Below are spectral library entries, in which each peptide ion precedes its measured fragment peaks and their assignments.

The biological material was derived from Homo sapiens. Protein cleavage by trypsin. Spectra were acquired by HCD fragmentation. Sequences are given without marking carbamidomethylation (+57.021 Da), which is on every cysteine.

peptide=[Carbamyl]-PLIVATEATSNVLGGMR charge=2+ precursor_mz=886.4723
• 120.0804 → 20
• 129.1019 → 10
• 130.0859 → 3
• 136.0755 → 8
• 141.0651 → 20 <b1>
• 143.1172 → 5 <VA-28 internal>
• 147.1125 → 6
• 157.0965 → 5
• 157.1329 → 3
• 171.1122 → 3 <VA internal>
• 175.1185 → 27 <y1>
• 183.1483 → 6
• 185.1276 → 3
• 189.0683 → 8 <GM internal>
• 197.1281 → 3
• 201.1227 → 7
• 203.0838 → 3
• 211.1441 → 3
• 226.1539 → 15 <a2>
• 228.1329 → 7 <LGG internal>
• 229.1172 → 3
• 240.1319 → 3
• 241.1571 → 3
• 242.1494 → 6
• 245.1289 → 3
• 246.0895 → 27 <GGM internal>
• 254.1488 → 74 <b2>
• 260.1061 → 10
• 260.1953 → 3
• 274.1560 → 3
• 288.2014 → 6
• 302.1516 → 8
• 303.1107 → 100
• 304.1601 → 8
• 305.1086 → 9
• 316.1666 → 3
• 333.1191 → 3
• 339.2362 → 11 <a3>
• 353.2157 → 17
• 363.1799 → 9 <y3>
• 367.2324 → 69 <b3>
• 388.1996 → 3
• 416.1942 → 25
• 420.1983 → 22 <y4>
• 451.2280 → 11
• 466.2998 → 43 <b4>
• 533.2824 → 12 <y5>
• 537.3364 → 16 <b5>
• 564.3104 → 8
• 620.3776 → 11 <b6-18>
• 632.3430 → 7 <y6>
• 665.3852 → 3
• 703.3825 → 11
• 713.3974 → 3
• 717.3655 → 3
• 718.3868 → 3
• 746.3904 → 8 <y7>
• 747.4088 → 3
• 749.4160 → 9 <b7-18>
• 776.3470 → 12
• 793.3765 → 3
• 802.4476 → 3
• 833.4287 → 14 <y8>
• 834.4199 → 9
• 838.4692 → 3 <b8>
• 875.4189 → 19
• 876.4232 → 24
• 877.4373 → 11
• 934.4698 → 19 <y9>
• 976.5374 → 5
• 978.5215 → 3
• 987.5121 → 3 <y10-18>
• 988.5042 → 6
• 1005.5071 → 28 <y10>
• 1022.4892 → 15
• 1023.4922 → 19
• 1059.5428 → 8
• 1075.5566 → 6
• 1109.5228 → 17
• 1110.5198 → 26
• 1113.5706 → 3
• 1117.5259 → 3 <y11-17>
• 1134.5635 → 17 <y11>
• 1206.5496 → 8
• 1207.5371 → 14
• 1217.5886 → 3 <y12-18>
• 1223.5684 → 16
• 1224.5642 → 37
• 1235.5950 → 23 <y12>
• 1288.6295 → 8 <y13-18>
• 1306.6401 → 30 <y13>
• 1338.5839 → 18
• 1354.5959 → 17
• 1355.6014 → 45
• 1357.5918 → 14
• 1388.6719 → 6 <y14-17>
• 1400.7568 → 3
• 1405.7120 → 19 <y14>
• 1406.6952 → 12
• 1525.7174 → 3
Probability: 0.99

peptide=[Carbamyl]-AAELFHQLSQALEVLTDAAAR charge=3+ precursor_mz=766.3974
• 120.0804 → 5 <imm F>
• 129.1015 → 6
• 143.0810 → 4 <AA internal>
• 147.1124 → 3
• 157.0964 → 4
• 157.1326 → 6 <AL-28 internal>
• 158.0921 → 4 <a2>
• 175.1183 → 17 <y1>
• 185.1277 → 11 <AL internal>
• 185.1641 → 3 <VL-28 internal>
• 186.0866 → 11 <b2>
• 198.0858 → 7 <SQ-18 internal>
• 200.1025 → 3 <QA internal>
• 201.0862 → 5 <AE internal>
• 201.1227 → 6 <LS internal>
• 213.1586 → 3 <VL internal>
• 215.1386 → 7 <LT internal>
• 216.0971 → 12 <SQ internal>
• 229.1292 → 3 <y2-17>
• 240.2307 → 4
• 243.1327 → 16 <EL internal>
• 244.1280 → 2
• 246.1552 → 9 <y2>
• 266.1222 → 3 <HQ internal>
• 272.1223 → 5
• 286.1382 → 3
• 287.1336 → 10 <a3>
• 288.1170 → 3 <TDA internal>
• 300.1631 → 4 <y3-17>
• 314.1695 → 9 <AEL internal>
• 315.1286 → 24 <b3>
• 317.1906 → 10 <y3>
• 342.2016 → 6 <LEV internal>
• 355.2605 → 3
• 388.2283 → 51 <y4>
• 400.2172 → 4 <y8-17^2+>
• 420.7007 → 4 <b7^2+>
• 428.2118 → 19 <b4>
• 440.2135 → 3
• 441.7459 → 3
• 442.2289 → 3 <QALE internal>
• 448.2274 → 3
• 463.2465 → 13
• 477.2446 → 18 <b8^2+>
• 486.2289 → 3 <y5-17>
• 498.2771 → 3
• 503.2550 → 40 <y5>
• 511.2502 → 3
• 511.7546 → 16 <b9-18^2+>
• 520.2690 → 3
• 520.7594 → 13 <b9^2+>
• 526.2737 → 3 <LFHQ internal>
• 529.2617 → 7
• 563.2856 → 3
• 575.2800 → 5 <b5>
• 575.7829 → 26 <b10-18^2+>
• 584.7880 → 12 <b10^2+>
• 587.2747 → 3 <y6-17>
• 595.2952 → 4
• 604.3018 → 100 <y6>
• 611.2997 → 4 <b11-18^2+>
• 611.7944 → 7 <b11-17^2+>
• 620.3062 → 66 <b11^2+>
• 677.3503 → 4
• 699.3741 → 5 <y7-18>
• 712.3341 → 9 <b6>
• 717.3848 → 94 <y7>
• 723.3590 → 4
• 741.3719 → 5 <b13^2+>
• 797.3828 → 3
• 798.4387 → 5 <y8-18>
• 812.4051 → 4 <a7>
• 816.4528 → 62 <y8>
• 823.3682 → 3 <b7-17>
• 836.4416 → 3
• 837.4330 → 3
• 840.3942 → 34 <b7>
• 908.4594 → 4
• 910.4721 → 4
• 925.4793 → 7 <a8>
• 927.4851 → 11 <y9-18>
• 936.4520 → 4 <b8-17>
• 945.4955 → 65 <y9>
• 953.4791 → 45 <b8>
• 1022.5013 → 17 <b9-18>
• 1040.5150 → 15 <b9>
• 1041.5040 → 7
• 1054.5249 → 4
• 1058.5730 → 19 <y10>
• 1125.5708 → 4
• 1129.6174 → 9 <y11>
• 1150.5603 → 9 <b10-18>
• 1168.5704 → 18 <b10>
• 1196.5918 → 4
• 1197.6108 → 3
• 1222.5840 → 7 <b11-17>
• 1239.6031 → 39 <b11>
• 1352.6730 → 5
• 1481.7225 → 8 <b13>
• 1482.7441 → 6
Probability: 0.99

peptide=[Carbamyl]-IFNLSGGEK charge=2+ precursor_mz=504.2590
• 120.0805 → 87 <imm F>
• 129.1018 → 100 <a1>
• 130.0857 → 9 <y1-17>
• 133.0856 → 3
• 136.0750 → 13
• 143.0809 → 10
• 145.0603 → 12 <SG internal>
• 147.1122 → 20 <y1>
• 157.0845 → 3
• 157.0965 → 33 <b1>
• 157.1085 → 3
• 163.0858 → 3
• 167.0810 → 5
• 169.0849 → 2
• 173.0551 → 22
• 173.0912 → 3
• 173.1279 → 3 <LS-28 internal>
• 175.0533 → 6
• 175.1183 → 21
• 183.1124 → 2 <LS-18 internal>
• 185.1638 → 5
• 197.1276 → 7
• 199.1797 → 3
• 200.1387 → 5 <NL-28 internal>
• 201.1225 → 11 <LS internal>
• 202.0816 → 8 <SGG internal>
• 203.0654 → 2
• 203.1201 → 2
• 215.1386 → 3
• 217.0967 → 3
• 225.1223 → 3
• 226.1650 → 8
• 227.1013 → 2
• 227.1742 → 3
• 228.1332 → 7 <NL internal>
• 229.1172 → 7
• 231.1151 → 3
• 233.1634 → 19
• 240.1331 → 3
• 243.1328 → 7
• 244.0911 → 5 <GGE internal>
• 246.0896 → 2
• 248.1593 → 11
• 249.1220 → 2
• 258.1438 → 5 <y2-18>
• 259.1423 → 8
• 261.1581 → 7
• 262.1175 → 22 <FN internal>
• 262.1413 → 2
• 270.1485 → 3
• 270.1796 → 10
• 272.1704 → 54
• 288.2014 → 6
• 304.1631 → 6 <b2>
• 315.1652 → 5 <y3-18>
• 319.1597 → 5
• 333.1756 → 11 <y3>
• 357.1751 → 13
• 360.1564 → 3
• 361.2436 → 3
• 375.2003 → 6 <FNL internal>
• 390.1968 → 23 <y4>
• 409.1843 → 3
• 415.1907 → 3
• 419.2387 → 7
• 430.6916 → 2
• 452.6825 → 6
• 459.2186 → 3 <y5-18>
• 466.6985 → 3
• 474.3257 → 5
• 477.2281 → 54 <y5>
• 490.2994 → 3
• 528.2746 → 3
• 545.2986 → 3
• 569.3320 → 9
• 582.3009 → 7
• 585.3574 → 3
• 590.3116 → 24 <y6>
• 603.3703 → 8
• 605.2757 → 8
• 619.3210 → 3
• 623.2903 → 3
• 633.3254 → 11
• 658.3889 → 3
• 677.2617 → 5
• 687.3260 → 12 <y7-17>
• 702.4391 → 8
• 704.3525 → 55 <y7>
• 749.3815 → 2
• 750.3345 → 6
• 760.4192 → 6
• 791.3726 → 6
• 816.3754 → 2
• 817.3494 → 20
• 831.4677 → 3
• 834.3779 → 13
• 851.4220 → 70 <y8>
• 852.2745 → 2
• 862.3854 → 3
• 863.4269 → 2
Probability: 0.99

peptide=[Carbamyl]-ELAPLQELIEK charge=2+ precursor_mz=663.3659
• 120.0804 → 10
• 129.1018 → 9 <y1-18>
• 130.0860 → 4 <y1-17>
• 133.0854 → 3
• 136.0754 → 3
• 141.0653 → 32
• 145.0601 → 17 <a1>
• 147.1122 → 8 <y1>
• 157.0965 → 5
• 157.1330 → 3 <LA-28 internal>
• 169.1330 → 3
• 173.0550 → 93 <b1>
• 173.1275 → 5
• 175.1183 → 9
• 183.1485 → 11 <PL-28 internal>
• 185.1277 → 2 <LA internal>
• 187.1433 → 4
• 197.1273 → 3
• 200.1387 → 2
• 201.1228 → 5
• 211.1433 → 8 <PL internal>
• 212.1381 → 13
• 213.0860 → 4
• 215.1385 → 8 <EL-28 internal>
• 225.1220 → 3 <EL-18 internal>
• 228.1334 → 5
• 240.1331 → 28
• 242.1492 → 9 <LQ internal>
• 243.1320 → 7 <EL internal>
• 256.1641 → 3
• 257.1229 → 2
• 258.1073 → 4 <QE internal>
• 258.1434 → 20 <a2>
• 262.1499 → 4
• 275.1700 → 3
• 276.1549 → 6 <y2>
• 280.1644 → 3
• 286.1384 → 100 <b2>
• 289.1857 → 2
• 323.1698 → 35
• 326.1694 → 5
• 339.2014 → 15 <PLQ internal>
• 341.1805 → 8
• 343.1943 → 5
• 353.1804 → 2 <LQE-18 internal>
• 355.1595 → 12
• 357.1749 → 12 <b3>
• 371.1894 → 6 <LQE internal>
• 373.1714 → 3
• 386.2021 → 10
• 389.2384 → 5 <y3>
• 394.2067 → 28
• 397.2066 → 3
• 402.2691 → 4
• 409.2168 → 6
• 412.2166 → 10
• 440.2480 → 3
• 451.2196 → 2
• 468.2436 → 25 <PLQE internal>
• 484.2755 → 3 <LQEL internal>
• 485.2801 → 38 <y8^2+>
• 486.2759 → 3
• 502.3211 → 8 <y4>
• 510.2649 → 9
• 515.3282 → 4
• 520.7994 → 5 <y9^2+>
• 525.3028 → 5
• 553.3342 → 7
• 564.3053 → 3
• 581.3267 → 27 <PLQEL internal>
• 613.3356 → 2
• 614.3474 → 20
• 631.3669 → 9 <y5>
• 633.3262 → 3
• 652.3643 → 3
• 666.4146 → 3
• 673.3263 → 22
• 694.4108 → 13 <PLQELI internal>
• 705.3293 → 3
• 727.4119 → 24
• 741.4127 → 3 <y6-18>
• 742.3959 → 5 <y6-17>
• 759.4221 → 14 <y6>
• 784.3546 → 4
• 802.3676 → 25
• 823.4537 → 7
• 840.5048 → 16
• 872.5040 → 11 <y7>
• 915.4522 → 39
• 939.5870 → 6
• 951.5327 → 2
• 953.5750 → 3
• 969.5567 → 89 <y8>
• 984.4470 → 3
• 986.4895 → 25
• 1040.5964 → 18 <y9>
• 1087.5363 → 36
• 1153.6798 → 6 <y10>
• 1168.5891 → 3
• 1186.5996 → 5
Probability: 0.99